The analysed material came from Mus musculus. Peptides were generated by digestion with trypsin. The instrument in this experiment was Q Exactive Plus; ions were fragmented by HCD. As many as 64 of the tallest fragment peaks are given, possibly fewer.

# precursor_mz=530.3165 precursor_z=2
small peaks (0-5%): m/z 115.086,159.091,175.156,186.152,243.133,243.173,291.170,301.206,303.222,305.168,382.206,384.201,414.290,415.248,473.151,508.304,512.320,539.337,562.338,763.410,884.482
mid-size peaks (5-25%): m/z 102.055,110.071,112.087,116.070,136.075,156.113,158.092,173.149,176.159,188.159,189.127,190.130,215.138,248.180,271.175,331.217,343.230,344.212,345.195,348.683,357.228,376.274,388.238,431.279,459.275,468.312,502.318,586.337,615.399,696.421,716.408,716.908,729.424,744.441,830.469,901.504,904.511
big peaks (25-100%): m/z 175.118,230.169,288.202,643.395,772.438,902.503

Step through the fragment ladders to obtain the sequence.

Given a precursor m/z of 530.3165 and a charge of 2+, the neutral mass equals 1058.618 Da.

y ions, from the C-terminus, starting at water plus a proton (19.018):
y1 175.118: +156.100 = R
y2 288.202: +113.084 = L/I
y? 729.424: +441.222 = unidentified residues
From the last y ion up to MH+: 330.20 = T with the terminal +229.16

Reading from the N-terminal end, the b series starts at a proton (1.007):
b1 331.217: +330.210 = T with the terminal +229.16
b2 388.238: +57.021 = G
b3 459.275: +71.037 = A
b5 643.395: +184.120 = a gap that fits A + L/I (order open)
b6 772.438: +129.043 = E
Beyond the last b ion, up to the whole peptide (MH+, less water): 269.18 = a gap that fits L/I + R (order open)

These singly charged ions give only part of the sequence: (tmt)-TGA[184.120]ELR. Read L as L or I.

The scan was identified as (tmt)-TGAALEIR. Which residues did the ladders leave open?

184.120: AL, 184.121 by calculation
Peptide mass: 1058.629 Da (calculated).

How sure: 90%
Annotation: 175.118 y1 +R, 288.202 y2 +I, 729.424 y7, 331.217 b1 +(tmt)-T, 388.238 b2 +G, 459.275 b3 +A, 643.395 b5 +AL, 772.438 b6 +E, 158.092 y1-NH3, 271.175 y2-NH3, 512.320 y4-H2O, 303.222 a1, 431.279 a3, 615.399 a5, 744.441 a6, 215.138 int LE-CO, 243.133 int LE, 102.055 imm(E), 112.087 imm(R-NH3), 230.169 intact tag